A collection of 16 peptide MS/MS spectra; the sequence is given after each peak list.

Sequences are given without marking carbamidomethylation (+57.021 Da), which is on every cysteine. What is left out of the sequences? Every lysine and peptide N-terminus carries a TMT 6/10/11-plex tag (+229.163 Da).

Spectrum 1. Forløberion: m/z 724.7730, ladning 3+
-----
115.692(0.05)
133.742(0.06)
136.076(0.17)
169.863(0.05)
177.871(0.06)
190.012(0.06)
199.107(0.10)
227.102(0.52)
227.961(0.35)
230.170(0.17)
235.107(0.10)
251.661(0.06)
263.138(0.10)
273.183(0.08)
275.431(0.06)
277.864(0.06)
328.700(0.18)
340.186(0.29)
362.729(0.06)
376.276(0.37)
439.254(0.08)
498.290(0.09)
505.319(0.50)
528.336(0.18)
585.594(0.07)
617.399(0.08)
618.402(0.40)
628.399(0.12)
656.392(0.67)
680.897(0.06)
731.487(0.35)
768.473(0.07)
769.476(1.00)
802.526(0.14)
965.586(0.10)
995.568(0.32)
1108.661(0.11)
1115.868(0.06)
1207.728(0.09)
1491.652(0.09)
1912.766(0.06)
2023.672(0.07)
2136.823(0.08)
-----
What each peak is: 376.276 y1 +K, 505.319 y2 +E, 618.402 y3 +L, 731.487 y4 +L, 802.526 y5 +A, 965.586 y6 +Y, 528.336 b3 +LAN, 656.392 b4 +Q, 769.476 b5 +I, 995.568 b7 +PE, 1108.661 b8 +I, 1207.728 b9 +V, 628.399 a4, 199.107 internal PE-CO, 227.102 internal PE, 235.107 internal YA, 263.138 internal VY, 340.186 internal IPE, 439.254 internal PEIV, 136.076 Y immonium, 230.170 whole tag
Peptide: LANQIPEIVYALLEK
Conf.: very high
Molecular formula: C96[13C]8H172N20[15N]2O27

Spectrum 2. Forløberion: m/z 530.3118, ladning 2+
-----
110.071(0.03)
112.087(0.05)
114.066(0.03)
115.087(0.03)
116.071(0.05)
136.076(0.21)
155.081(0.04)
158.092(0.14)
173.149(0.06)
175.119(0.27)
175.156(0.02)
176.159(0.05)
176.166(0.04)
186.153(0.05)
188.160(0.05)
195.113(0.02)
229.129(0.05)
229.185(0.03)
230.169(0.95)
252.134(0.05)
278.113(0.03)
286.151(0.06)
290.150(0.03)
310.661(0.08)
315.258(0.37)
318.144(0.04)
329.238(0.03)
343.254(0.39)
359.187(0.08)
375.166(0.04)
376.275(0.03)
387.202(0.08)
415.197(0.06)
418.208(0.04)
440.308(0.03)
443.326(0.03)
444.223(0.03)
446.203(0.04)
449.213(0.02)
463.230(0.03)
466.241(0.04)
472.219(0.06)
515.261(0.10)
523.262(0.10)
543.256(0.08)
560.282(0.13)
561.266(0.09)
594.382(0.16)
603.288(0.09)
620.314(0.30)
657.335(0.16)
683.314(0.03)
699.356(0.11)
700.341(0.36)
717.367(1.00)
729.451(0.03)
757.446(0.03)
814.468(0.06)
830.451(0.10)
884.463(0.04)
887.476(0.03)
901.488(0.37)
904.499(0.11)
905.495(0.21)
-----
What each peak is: 175.119 y1 +R, 466.241 y4 +YGA, 523.262 y5 +G, 620.314 y6 +P, 310.661 y6++, 717.367 y7 +P, 359.187 y7++, 343.254 b1 +L, 440.308 b2 +P, 594.382 b4 +PG, 757.446 b5 +Y, 814.468 b6 +G, 158.092 y1-NH3, 229.129 y2-NH3, 286.151 y3-NH3, 449.213 y4-NH3, 603.288 y6-NH3, 700.341 y7-NH3, 315.258 a1, 729.451 a5, 155.081 internal PG, 195.113 internal PP, 252.134 internal PPG, 278.113 internal GYG, 318.144 internal PGY, 375.166 internal PGYG, 415.197 internal PPGY, 446.203 internal PGYGA, 472.219 internal PPGYG, 543.256 internal PPGYGA, 112.087 R-NH3 immonium, 136.076 Y immonium, 230.169 whole tag
Peptide: LPPGYGAR
Conf.: very high
Molecular formula: C46[13C]4H79N12[15N]O12

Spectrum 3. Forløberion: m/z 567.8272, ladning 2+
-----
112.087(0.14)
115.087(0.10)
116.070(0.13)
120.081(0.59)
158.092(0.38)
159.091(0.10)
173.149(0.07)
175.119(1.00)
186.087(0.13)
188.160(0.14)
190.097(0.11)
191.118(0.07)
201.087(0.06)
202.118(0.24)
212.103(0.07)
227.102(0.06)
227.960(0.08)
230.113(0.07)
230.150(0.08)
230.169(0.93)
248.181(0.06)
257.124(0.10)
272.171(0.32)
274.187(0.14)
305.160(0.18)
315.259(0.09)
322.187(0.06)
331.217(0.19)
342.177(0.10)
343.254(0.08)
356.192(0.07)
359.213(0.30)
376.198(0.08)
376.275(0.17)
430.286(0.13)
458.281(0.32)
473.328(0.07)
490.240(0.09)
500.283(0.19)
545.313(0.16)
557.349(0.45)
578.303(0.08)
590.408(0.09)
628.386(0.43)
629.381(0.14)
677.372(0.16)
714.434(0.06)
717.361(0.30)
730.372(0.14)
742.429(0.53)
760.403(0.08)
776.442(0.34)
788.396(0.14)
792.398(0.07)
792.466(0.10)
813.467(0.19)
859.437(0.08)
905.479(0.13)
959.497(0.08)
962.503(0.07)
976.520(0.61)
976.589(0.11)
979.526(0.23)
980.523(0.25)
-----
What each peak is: 175.119 y1 +R, 322.187 y2 +F, 578.303 y5 +ANA, 677.372 y6 +V, 776.442 y7 +V, 359.213 b1 +E, 458.281 b2 +V, 557.349 b3 +V, 628.386 b4 +A, 742.429 b5 +N, 813.467 b6 +A, 158.092 y1-NH3, 305.160 y2-NH3, 376.198 y3-NH3, 490.240 y4-NH3, 331.217 a1, 430.286 a2, 714.434 a5, 186.087 internal AN, 257.124 internal ANA, 356.192 internal VANA, 112.087 R-NH3 immonium, 120.081 F immonium, 230.169 whole tag
Peptide: EVVANAFR
Conf.: very high
Molecular formula: C48[13C]4H84N13[15N]O14

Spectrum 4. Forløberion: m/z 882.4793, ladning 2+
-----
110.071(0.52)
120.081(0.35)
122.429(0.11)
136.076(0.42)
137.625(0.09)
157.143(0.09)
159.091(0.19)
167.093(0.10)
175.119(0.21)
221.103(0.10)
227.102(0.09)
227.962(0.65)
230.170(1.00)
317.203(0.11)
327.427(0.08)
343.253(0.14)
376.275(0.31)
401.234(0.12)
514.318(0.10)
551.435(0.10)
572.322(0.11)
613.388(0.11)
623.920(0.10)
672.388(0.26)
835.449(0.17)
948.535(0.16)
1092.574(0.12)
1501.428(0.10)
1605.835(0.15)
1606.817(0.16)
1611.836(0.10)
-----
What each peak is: 175.119 y1 +R, 1092.574 y8, 401.234 b2 +GN, 672.388 b5 +TAV, 835.449 b6 +Y, 948.535 b7 +L, 136.076 Y immonium, 230.170 whole tag
Peptide: GNTAVYLLYTYTR
Conf.: high
Molecular formula: C79[13C]4H127N18[15N]O23

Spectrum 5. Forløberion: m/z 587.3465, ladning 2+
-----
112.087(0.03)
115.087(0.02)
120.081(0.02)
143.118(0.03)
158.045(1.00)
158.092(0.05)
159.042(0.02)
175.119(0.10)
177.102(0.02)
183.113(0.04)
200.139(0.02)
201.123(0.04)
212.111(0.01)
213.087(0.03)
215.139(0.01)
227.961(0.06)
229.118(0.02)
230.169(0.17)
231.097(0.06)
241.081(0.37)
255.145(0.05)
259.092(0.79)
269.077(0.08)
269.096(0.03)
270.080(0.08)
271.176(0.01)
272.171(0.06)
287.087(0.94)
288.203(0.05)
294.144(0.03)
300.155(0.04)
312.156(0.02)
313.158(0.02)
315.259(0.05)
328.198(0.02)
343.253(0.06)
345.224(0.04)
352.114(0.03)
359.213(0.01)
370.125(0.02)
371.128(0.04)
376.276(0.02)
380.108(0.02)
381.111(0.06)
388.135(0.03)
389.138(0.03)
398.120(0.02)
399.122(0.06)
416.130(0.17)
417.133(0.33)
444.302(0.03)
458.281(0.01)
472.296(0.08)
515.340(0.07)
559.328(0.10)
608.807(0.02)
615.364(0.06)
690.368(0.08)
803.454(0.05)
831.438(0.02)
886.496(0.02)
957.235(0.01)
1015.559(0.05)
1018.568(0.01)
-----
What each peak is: 175.119 y1 +R, 272.171 y2 +P, 615.364 y5 +MIV, 831.438 y7 +TD, 343.253 b1 +I, 444.302 b2 +T, 559.328 b3 +D, 690.368 b4 +M, 803.454 b5 +I, 158.092 y1-NH3, 255.145 y2-NH3, 315.259 a1, 112.087 R-NH3 immonium, 230.169 whole tag
Peptide: ITDMIVPR
Conf.: high
Molecular formula: C49[13C]4H93N12[15N]O14S

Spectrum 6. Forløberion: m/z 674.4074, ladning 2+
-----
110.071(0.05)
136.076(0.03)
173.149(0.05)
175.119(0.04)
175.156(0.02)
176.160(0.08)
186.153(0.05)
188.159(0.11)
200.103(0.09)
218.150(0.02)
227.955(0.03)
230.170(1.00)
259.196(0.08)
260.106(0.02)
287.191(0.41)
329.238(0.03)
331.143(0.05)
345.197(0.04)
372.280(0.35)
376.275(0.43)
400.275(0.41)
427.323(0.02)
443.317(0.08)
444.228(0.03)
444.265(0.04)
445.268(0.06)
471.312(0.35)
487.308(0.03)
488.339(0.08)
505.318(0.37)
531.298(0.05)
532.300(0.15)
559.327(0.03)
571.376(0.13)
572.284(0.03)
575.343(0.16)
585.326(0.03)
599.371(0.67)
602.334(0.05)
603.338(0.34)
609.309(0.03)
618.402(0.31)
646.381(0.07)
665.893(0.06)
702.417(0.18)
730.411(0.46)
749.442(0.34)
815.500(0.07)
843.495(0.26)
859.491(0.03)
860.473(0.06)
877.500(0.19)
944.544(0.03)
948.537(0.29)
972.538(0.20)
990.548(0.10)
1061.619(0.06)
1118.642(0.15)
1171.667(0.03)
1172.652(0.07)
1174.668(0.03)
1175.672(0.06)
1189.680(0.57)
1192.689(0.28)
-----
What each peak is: 376.275 y1 +K, 505.318 y2 +E, 618.402 y3 +I, 749.442 y4 +M, 877.500 y5 +Q, 948.537 y6 +A, 1061.619 y7 +I, 287.191 b1 +G, 400.275 b2 +I, 471.312 b3 +A, 599.371 b4 +Q, 730.411 b5 +M, 843.495 b6 +I, 972.538 b7 +E, 487.308 y2-H2O, 859.491 y5-H2O, 860.473 y5-NH3, 259.196 a1, 372.280 a2, 443.317 a3, 571.376 a4, 702.417 a5, 815.500 a6, 944.544 a7, 665.893 prec-NH3++, 200.103 internal AQ, 260.106 internal QM, 331.143 internal AQM, 444.228 internal IAQM, 230.170 whole tag
Peptide: GIAQMIEK
Conf.: very high
Molecular formula: C54[13C]8H108N12[15N]2O16S

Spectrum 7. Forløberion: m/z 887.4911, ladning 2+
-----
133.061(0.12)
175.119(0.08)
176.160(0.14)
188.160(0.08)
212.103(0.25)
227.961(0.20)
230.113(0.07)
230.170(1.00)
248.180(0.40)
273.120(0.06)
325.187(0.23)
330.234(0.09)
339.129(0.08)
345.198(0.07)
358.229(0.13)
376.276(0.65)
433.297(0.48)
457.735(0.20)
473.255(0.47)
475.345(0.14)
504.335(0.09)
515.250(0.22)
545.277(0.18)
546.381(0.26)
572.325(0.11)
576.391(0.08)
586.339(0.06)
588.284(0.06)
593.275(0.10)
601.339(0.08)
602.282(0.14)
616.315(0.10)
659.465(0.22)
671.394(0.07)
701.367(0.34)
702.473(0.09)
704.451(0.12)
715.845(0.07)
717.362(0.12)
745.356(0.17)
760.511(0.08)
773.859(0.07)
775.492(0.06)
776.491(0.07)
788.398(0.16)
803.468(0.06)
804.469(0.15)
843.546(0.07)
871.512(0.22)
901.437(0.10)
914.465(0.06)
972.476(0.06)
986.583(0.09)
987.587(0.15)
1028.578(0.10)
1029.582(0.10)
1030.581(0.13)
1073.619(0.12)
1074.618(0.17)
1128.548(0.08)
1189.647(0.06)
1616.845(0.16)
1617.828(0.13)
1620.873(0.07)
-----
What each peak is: 376.276 y1 +K, 475.345 y2 +V, 576.391 y3 +T, 704.451 y5 +GA, 775.492 y6 +A, 986.583 y8 +PN, 1073.619 y9 +S, 358.229 b1 +Q, 473.255 b2 +D, 586.339 b3 +I, 701.367 b4 +D, 788.398 b5 +S, 871.512 y7-H2O, 330.234 a1, 212.103 internal GAT-H2O, 230.113 internal GAT, 230.170 whole tag
Peptide: QDIDSPNAGATVK
Conf.: very high
Molecular formula: C70[13C]8H130N18[15N]2O26

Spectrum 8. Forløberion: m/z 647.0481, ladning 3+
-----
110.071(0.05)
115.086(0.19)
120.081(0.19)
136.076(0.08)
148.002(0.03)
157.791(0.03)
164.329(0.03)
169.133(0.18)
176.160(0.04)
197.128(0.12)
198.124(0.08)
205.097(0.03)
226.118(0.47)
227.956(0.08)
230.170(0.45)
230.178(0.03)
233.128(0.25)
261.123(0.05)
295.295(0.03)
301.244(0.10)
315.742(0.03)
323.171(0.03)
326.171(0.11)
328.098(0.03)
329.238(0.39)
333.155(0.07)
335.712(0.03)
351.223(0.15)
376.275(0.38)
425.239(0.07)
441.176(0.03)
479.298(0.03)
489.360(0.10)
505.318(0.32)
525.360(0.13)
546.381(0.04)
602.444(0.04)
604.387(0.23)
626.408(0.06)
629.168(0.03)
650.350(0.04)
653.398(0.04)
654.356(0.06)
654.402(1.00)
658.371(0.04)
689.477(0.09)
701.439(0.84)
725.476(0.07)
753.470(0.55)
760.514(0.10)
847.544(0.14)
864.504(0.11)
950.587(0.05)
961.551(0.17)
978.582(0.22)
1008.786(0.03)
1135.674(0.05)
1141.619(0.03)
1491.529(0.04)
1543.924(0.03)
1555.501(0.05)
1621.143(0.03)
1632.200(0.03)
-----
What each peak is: 376.275 y1 +K, 505.318 y2 +E, 604.387 y3 +V, 701.439 y4 +P, 351.223 y4++, 864.504 y5 +Y, 961.551 y6 +P, 329.238 b1 +V, 525.360 b3 +PV, 654.402 b4 +E, 753.470 b5 +V, 978.582 b7 +PQ, 301.244 a1, 626.408 a4, 725.476 a5, 950.587 a7, 169.133 internal PV-CO, 197.128 internal PV, 198.124 internal PQ-CO, 226.118 internal PQ, 233.128 internal PY-CO, 261.123 internal PY, 323.171 internal PQP, 326.171 internal PVE, 425.239 internal PVEV, 650.350 internal PVEVPQ, 136.076 Y immonium, 230.170 whole tag
Peptide: VPVEVPQPYPVEK
Conf.: very high
Molecular formula: C86[13C]8H149N17[15N]2O24

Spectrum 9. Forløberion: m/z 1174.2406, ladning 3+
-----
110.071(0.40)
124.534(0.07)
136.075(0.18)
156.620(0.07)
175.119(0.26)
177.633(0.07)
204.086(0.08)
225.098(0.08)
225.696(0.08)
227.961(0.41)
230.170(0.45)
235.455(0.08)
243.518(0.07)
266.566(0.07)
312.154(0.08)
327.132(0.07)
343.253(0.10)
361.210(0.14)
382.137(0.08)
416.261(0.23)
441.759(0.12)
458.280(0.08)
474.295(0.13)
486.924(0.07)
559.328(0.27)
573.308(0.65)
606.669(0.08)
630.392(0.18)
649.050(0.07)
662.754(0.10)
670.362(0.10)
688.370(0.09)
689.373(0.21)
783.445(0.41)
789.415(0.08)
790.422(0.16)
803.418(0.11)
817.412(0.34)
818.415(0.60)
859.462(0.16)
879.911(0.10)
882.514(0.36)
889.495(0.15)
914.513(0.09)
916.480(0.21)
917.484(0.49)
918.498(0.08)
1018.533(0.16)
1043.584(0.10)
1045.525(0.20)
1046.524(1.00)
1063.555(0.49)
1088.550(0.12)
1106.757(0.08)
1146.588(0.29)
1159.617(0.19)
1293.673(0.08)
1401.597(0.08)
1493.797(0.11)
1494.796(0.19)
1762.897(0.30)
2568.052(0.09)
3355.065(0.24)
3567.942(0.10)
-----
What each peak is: 175.119 y1 +R, 416.261 y3 +QI, 859.462 y8, 1043.584 y10 +AI, 1293.673 y12 +YS, 1493.797 y14 +VT, 1762.897 y17 +PGD, 458.280 b2 +EV, 573.308 b3 +D, 670.362 b4 +P, 783.445 b5 +L, 882.514 b6 +V, 1159.617 b8 +YN, 879.911 b13++, 312.154 internal VDP, 382.137 internal HED, 110.071 H immonium, 136.075 Y immonium, 230.170 whole tag, 1494.796 y14 isotope
Peptide: EVDPLVYNMSHEDPGDVTYSAIGGLTDQIR
Conf.: high
Molecular formula: C150[13C]4H239N38[15N]O53S

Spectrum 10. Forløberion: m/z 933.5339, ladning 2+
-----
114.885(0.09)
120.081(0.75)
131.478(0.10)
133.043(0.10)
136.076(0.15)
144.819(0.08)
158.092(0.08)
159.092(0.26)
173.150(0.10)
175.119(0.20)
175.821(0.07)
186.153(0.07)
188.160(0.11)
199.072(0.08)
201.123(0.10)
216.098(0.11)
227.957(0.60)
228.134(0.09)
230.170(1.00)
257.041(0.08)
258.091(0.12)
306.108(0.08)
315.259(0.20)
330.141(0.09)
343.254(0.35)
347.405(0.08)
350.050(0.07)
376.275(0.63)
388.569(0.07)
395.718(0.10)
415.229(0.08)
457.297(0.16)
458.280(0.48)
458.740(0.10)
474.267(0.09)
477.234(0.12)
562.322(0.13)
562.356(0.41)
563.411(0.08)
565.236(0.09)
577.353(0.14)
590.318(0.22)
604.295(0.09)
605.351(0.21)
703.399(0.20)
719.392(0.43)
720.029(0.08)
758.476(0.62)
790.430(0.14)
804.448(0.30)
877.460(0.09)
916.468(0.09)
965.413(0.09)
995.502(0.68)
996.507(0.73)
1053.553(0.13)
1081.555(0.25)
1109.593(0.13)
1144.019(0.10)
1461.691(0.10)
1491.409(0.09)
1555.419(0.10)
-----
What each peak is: 376.275 y1 +K, 562.356 y2 +W, 758.476 y4 +PV, 343.254 b1 +L, 458.280 b2 +D, 605.351 b3 +F, 995.502 b6 +FQD, 315.259 a1, 577.353 a3, 120.081 F immonium, 159.092 W immonium, 230.170 whole tag, 996.507 b6 isotope
Peptide: LDFFQDIPVWK
Conf.: very high
Molecular formula: C86[13C]8H138N16[15N]2O21

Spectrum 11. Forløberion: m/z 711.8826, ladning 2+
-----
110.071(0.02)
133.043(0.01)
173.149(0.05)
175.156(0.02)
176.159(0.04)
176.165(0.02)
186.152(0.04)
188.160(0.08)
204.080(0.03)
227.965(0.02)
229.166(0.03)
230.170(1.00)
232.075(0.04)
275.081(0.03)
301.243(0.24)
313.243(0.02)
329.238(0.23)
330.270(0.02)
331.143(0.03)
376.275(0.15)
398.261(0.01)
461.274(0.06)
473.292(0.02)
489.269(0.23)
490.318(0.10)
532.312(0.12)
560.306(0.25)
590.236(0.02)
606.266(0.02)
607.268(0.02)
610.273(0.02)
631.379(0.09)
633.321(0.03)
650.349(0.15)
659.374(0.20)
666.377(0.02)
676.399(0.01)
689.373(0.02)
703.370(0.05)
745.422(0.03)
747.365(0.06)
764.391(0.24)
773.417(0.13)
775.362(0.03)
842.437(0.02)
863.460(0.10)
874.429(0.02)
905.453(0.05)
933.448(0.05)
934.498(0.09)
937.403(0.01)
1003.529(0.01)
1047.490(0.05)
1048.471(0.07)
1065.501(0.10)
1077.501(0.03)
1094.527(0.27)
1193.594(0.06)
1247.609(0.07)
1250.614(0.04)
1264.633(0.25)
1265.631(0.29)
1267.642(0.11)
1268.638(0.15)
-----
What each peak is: 376.275 y1 +K, 490.318 y2 +N, 650.349 y3 +C, 764.391 y4 +N, 863.460 y5 +V, 934.498 y6 +A, 1094.527 y7 +C, 329.238 b1 +V, 489.269 b2 +C, 560.306 b3 +A, 659.374 b4 +V, 773.417 b5 +N, 933.448 b6 +C, 1047.490 b7 +N, 473.292 y2-NH3, 633.321 y3-NH3, 747.365 y4-NH3, 1077.501 y7-NH3, 301.243 a1, 461.274 a2, 532.312 a3, 631.379 a4, 745.422 a5, 905.453 a6, 703.370 prec-NH3++, 204.080 internal CA-CO, 232.075 internal CA, 275.081 internal NC, 331.143 internal CAV, 133.043 C(cam) immonium, 230.170 whole tag
Peptide: VCAVNCNK
Conf.: very high
Molecular formula: C53[13C]8H105N15[15N]2O17S2

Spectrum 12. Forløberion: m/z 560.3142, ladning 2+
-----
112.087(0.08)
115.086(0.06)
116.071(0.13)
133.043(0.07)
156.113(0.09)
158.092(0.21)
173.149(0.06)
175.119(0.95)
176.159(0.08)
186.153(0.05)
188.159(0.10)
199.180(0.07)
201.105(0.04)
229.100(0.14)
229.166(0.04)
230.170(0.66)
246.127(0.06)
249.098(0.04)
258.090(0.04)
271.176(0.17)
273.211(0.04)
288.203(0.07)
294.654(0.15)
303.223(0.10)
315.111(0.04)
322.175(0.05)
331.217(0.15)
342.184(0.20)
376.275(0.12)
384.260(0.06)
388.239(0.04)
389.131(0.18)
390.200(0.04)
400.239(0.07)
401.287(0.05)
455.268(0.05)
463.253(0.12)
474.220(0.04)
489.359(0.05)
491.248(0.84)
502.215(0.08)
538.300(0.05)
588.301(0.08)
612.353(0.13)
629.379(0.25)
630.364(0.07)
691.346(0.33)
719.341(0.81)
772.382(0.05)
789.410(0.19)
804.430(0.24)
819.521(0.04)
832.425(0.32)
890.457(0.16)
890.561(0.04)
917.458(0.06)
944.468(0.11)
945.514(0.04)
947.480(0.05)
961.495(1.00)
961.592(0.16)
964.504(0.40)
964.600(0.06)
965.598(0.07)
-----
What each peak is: 175.119 y1 +R, 288.203 y2 +L, 401.287 y3 +L, 629.379 y5 +PM, 789.410 y6 +C, 331.217 b1 +T, 491.248 b2 +C, 588.301 b3 +P, 719.341 b4 +M, 832.425 b5 +L, 945.514 b6 +L, 158.092 y1-NH3, 271.176 y2-NH3, 384.260 y3-NH3, 612.353 y5-NH3, 772.382 y6-NH3, 303.223 a1, 463.253 a2, 691.346 a4, 804.430 a5, 201.105 internal PM-CO, 229.100 internal PM, 258.090 internal CP, 342.184 internal PML, 389.131 internal CPM, 455.268 internal PMLL, 502.215 internal CPML, 112.087 R-NH3 immonium, 133.043 C(cam) immonium, 230.170 whole tag
Peptide: TCPMLLR
Conf.: very high
Molecular formula: C45[13C]4H87N12[15N]O12S2

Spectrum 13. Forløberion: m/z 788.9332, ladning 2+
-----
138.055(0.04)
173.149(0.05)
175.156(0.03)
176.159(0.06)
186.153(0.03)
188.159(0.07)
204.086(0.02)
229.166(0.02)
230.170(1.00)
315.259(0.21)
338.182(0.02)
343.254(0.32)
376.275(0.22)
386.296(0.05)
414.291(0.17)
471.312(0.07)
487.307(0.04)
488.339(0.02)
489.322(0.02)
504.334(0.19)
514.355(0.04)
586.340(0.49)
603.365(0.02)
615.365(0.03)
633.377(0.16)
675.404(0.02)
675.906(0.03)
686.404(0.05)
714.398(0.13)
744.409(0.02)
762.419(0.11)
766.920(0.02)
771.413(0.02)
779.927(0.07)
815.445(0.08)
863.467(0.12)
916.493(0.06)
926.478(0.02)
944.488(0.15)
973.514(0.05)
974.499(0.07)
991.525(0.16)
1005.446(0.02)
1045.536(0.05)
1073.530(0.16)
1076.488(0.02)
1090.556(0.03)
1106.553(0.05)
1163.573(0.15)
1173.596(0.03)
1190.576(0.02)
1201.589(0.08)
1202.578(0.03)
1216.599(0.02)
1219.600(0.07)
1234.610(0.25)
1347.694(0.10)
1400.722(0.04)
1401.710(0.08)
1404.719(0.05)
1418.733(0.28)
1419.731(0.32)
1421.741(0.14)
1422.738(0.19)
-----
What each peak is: 376.275 y1 +K, 504.334 y2 +Q, 633.377 y3 +E, 762.419 y4 +E, 863.467 y5 +T, 991.525 y6 +Q, 1106.553 y7 +D, 1163.573 y8 +G, 1234.610 y9 +A, 343.254 b1 +L, 414.291 b2 +A, 471.312 b3 +G, 586.340 b4 +D, 714.398 b5 +Q, 815.445 b6 +T, 944.488 b7 +E, 1073.530 b8 +E, 1201.589 b9 +Q, 487.307 y2-NH3, 615.365 y3-H2O, 744.409 y4-H2O, 973.514 y6-H2O, 974.499 y6-NH3, 1216.599 y9-H2O, 926.478 b7-H2O, 315.259 a1, 386.296 a2, 686.404 a5, 916.493 a7, 1045.536 a8, 1173.596 a9, 779.927 prec-H2O++, 230.170 whole tag
Peptide: LAGDQTEEQK
Conf.: very high
Molecular formula: C61[13C]8H115N15[15N]2O24

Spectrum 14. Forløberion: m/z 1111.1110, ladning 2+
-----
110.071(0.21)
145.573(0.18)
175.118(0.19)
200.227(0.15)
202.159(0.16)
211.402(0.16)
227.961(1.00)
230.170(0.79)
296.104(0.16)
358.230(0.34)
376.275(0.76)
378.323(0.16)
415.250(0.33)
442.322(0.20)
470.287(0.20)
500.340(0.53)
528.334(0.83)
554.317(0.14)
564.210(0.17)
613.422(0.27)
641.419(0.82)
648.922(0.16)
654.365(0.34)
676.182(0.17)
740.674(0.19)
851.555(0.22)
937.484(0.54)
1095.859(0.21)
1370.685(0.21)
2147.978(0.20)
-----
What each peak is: 376.275 y1 +K, 654.365 y3 +YD, 937.484 y6 +PAD, 1370.685 y10, 358.230 b1 +Q, 415.250 b2 +G, 528.334 b3 +L, 641.419 b4 +L, 851.555 b6 +PL, 500.340 a3, 613.422 a4, 230.170 whole tag
Peptide: QGLLPLTFANPADYDK
Conf.: high
Molecular formula: C97[13C]8H163N21[15N]2O29

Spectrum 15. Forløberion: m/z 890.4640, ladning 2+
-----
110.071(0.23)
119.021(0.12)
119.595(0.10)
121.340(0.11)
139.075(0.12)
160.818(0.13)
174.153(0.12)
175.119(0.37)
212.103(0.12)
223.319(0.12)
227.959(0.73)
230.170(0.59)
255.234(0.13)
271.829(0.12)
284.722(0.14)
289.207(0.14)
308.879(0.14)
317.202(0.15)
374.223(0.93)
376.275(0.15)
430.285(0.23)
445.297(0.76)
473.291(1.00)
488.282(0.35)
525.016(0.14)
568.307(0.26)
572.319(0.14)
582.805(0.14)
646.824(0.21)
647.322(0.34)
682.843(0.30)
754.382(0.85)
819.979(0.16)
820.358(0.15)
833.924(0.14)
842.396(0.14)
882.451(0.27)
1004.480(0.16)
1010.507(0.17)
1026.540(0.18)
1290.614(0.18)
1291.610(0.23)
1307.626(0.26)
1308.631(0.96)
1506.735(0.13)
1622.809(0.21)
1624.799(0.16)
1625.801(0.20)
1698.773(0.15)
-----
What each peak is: 175.119 y1 +R, 488.282 y4 +AIE, 754.382 y6 +HE, 1307.626 y11, 317.202 b1 +S, 374.223 b2 +G, 473.291 b3 +V, 1026.540 b8, 646.824 b10++ +HE, 1290.614 y11-NH3, 289.207 a1, 445.297 a3, 212.103 internal PN, 110.071 H immonium, 230.170 whole tag, 1291.610 y11-NH3 isotope
Peptide: SGVPNLNDHEAIER
Conf.: high
Molecular formula: C72[13C]4H123N22[15N]O26

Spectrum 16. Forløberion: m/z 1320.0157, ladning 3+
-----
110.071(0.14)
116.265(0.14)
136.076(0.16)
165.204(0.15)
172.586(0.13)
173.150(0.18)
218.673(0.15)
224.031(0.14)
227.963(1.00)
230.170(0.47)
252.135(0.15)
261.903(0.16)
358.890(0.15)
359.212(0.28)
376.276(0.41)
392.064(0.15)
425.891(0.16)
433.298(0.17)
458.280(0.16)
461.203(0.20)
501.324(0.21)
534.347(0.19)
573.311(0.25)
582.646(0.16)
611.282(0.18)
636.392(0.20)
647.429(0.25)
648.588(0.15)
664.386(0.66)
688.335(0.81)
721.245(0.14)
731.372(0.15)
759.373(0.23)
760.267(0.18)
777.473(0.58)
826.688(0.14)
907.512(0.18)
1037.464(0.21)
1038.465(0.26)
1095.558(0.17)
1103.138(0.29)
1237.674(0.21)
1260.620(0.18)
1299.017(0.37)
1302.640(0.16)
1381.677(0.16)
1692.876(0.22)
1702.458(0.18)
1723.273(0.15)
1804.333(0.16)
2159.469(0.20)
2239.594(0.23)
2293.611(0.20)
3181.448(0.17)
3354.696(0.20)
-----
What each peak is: 376.276 y1 +K, 433.298 y2 +G, 534.347 y3 +T, 647.429 y4 +L, 907.512 y6 +EM, 359.212 b1 +E, 458.280 b2 +V, 573.311 b3 +D, 688.335 b4 +D, 759.373 b5 +A, 1037.464 b7 +YD, 136.076 Y immonium, 230.170 whole tag, 1038.465 b7 isotope
Peptide: EVDDAYDQM[Oxidation]VIDDKNQIDTAALIEMLTGK
Conf.: high
Molecular formula: C162[13C]12H284N37[15N]3O59S2

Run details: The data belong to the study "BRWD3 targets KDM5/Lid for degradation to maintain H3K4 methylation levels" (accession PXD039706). Organism: Drosophila melanogaster. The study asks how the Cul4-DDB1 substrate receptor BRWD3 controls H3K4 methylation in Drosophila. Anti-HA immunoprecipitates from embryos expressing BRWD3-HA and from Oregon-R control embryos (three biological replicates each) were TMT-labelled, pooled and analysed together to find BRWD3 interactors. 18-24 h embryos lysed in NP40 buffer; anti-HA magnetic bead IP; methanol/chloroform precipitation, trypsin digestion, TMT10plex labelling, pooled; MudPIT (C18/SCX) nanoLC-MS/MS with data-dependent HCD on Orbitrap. Recorded for this sample: material: embryos; time: 18-24 h after egg laying; extract: anti-HA immunoprecipitation; mixed conditions: BRWD3-HA IP and Oregon-R control IP, 3 replicates each. Proteins were digested with trypsin. The measurements used Orbitrap Fusion as the mass spectrometer and HCD for fragmentation.